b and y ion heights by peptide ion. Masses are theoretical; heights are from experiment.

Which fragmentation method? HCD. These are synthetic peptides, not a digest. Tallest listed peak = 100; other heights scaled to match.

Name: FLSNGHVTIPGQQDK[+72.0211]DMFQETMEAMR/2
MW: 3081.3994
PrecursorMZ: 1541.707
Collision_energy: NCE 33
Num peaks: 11
175.119 29 y1
377.197 16 y3
656.315 100 b6
738.327 15 y6
755.383 74 b7
856.431 68 b8
867.370 15 y7
969.515 51 b9
995.428 12 y8
1273.537 46 y10
1588.680 24 y12

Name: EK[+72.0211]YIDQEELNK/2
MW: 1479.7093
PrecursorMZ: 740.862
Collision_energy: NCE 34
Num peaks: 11
147.113 21 y1
261.156 38 y2
330.166 70 b2
374.240 26 y3
493.229 31 b3
503.282 27 y4
632.325 18 y5
760.384 22 y6
875.411 100 y7
988.495 58 y8
1151.558 73 y9

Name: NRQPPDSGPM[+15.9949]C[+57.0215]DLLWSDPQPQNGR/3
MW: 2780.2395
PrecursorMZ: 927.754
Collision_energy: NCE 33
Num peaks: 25
136.079 1 b2²⁺
175.119 6 y1
232.140 4 y2
271.151 10 b2
286.151 2 y5²⁺
346.183 4 y3
350.180 1 y6²⁺
398.707 5 y7²⁺
399.210 25 b3
474.242 2 y4
496.263 3 b4
499.736 1 y9²⁺
548.746 2 b10²⁺
571.295 41 y5
699.353 3 y6
708.342 15 b6
795.374 5 b7
796.406 100 y7
852.396 9 b8
911.433 10 y8
965.433 2 y16²⁺
998.465 27 y9
1184.544 32 y10
1297.628 10 y11
1410.712 2 y12

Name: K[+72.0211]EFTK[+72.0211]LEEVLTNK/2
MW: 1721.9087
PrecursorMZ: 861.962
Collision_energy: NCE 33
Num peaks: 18
147.113 16 y1
261.156 36 y2
330.166 100 b2
362.203 59 y3
475.287 50 y4
477.234 55 b3
574.356 21 y5
578.282 14 b4
703.398 16 y6
778.398 7 b5
832.441 35 y7
891.482 5 b6
945.525 34 y8
1020.525 3 b7
1145.641 16 y9
1149.567 4 b8
1246.689 16 y10
1393.757 16 y11

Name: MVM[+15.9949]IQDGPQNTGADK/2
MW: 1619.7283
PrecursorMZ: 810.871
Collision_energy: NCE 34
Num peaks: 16
147.113 66 y1
231.116 36 b2
262.140 15 y2
333.177 10 y3
378.152 100 b3
390.198 21 y4
491.236 21 b4
491.246 21 y5
605.289 22 y6
830.400 27 y8
887.422 91 y9
1002.449 66 y10
1130.497 36 b10
1130.507 36 y11
1243.591 44 y12
1390.627 7 y13

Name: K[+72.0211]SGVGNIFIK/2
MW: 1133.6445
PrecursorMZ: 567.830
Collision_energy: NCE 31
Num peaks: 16
147.113 46 y1
260.197 28 y2
288.155 65 b2
308.158 1 b6²⁺
345.177 42 b3
407.265 36 y3
444.245 14 b4
520.349 6 y4
615.310 3 b6
634.392 2 y5
691.414 66 y6
728.394 12 b7
790.482 21 y7
847.504 100 y8
934.536 100 y9
988.546 1 b9

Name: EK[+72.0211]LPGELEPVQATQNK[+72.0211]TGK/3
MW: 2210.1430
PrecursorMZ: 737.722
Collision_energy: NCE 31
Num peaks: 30
147.113 70 y1
204.134 19 y2
299.166 2 b5²⁺
305.182 29 y3
310.174 5 y5²⁺
330.166 100 b2
363.687 3 b6²⁺
424.727 12 y7²⁺
443.250 56 b3
460.246 2 y8²⁺
484.750 15 b8²⁺
505.298 8 y4
524.275 10 y9²⁺
533.277 4 b9²⁺
619.341 60 y5
622.336 69 y11²⁺
686.857 9 y12²⁺
726.367 70 b6
747.400 20 y6
839.451 43 b7
848.447 55 y7
919.484 60 y8
941.499 7 y17²⁺
968.494 52 b8
1047.543 54 y9
1146.611 17 y10
1164.615 4 b10
1243.664 31 y11
1292.673 3 b11
1372.707 22 y12

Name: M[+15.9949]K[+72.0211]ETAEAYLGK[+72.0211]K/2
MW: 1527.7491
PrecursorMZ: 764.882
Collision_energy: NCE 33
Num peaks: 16
147.113 48 y1
347.229 74 y2
348.159 84 b2
404.250 96 y3
477.201 44 b3
517.334 58 y4
578.249 13 b4
649.286 5 b5
680.398 34 y5
751.435 43 y6
778.329 5 b6
880.477 38 y7
951.515 41 y8
1052.562 100 y9
1181.605 74 y10
1381.721 11 y11

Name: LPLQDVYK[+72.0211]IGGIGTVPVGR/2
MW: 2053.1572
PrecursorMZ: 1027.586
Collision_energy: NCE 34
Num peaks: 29
175.119 8 y1
211.144 28 b2
232.140 9 y2
324.228 8 b3
331.209 2 y3
428.256 64 y9²⁺
428.262 64 y4
452.287 9 b4
527.330 10 y5
567.314 21 b5
628.378 5 y6
666.382 11 b6
685.390 26 b12²⁺
685.399 26 y7
798.483 6 y8
829.445 5 b7
855.505 18 y9
912.526 100 y10
1025.610 59 y11
1029.562 9 b8
1142.646 4 b9
1225.726 46 y12
1256.688 2 b11
1388.790 62 y13
1487.858 19 y14
1602.885 25 y15
1730.944 9 y16
1844.028 8 y17
1941.080 1 y18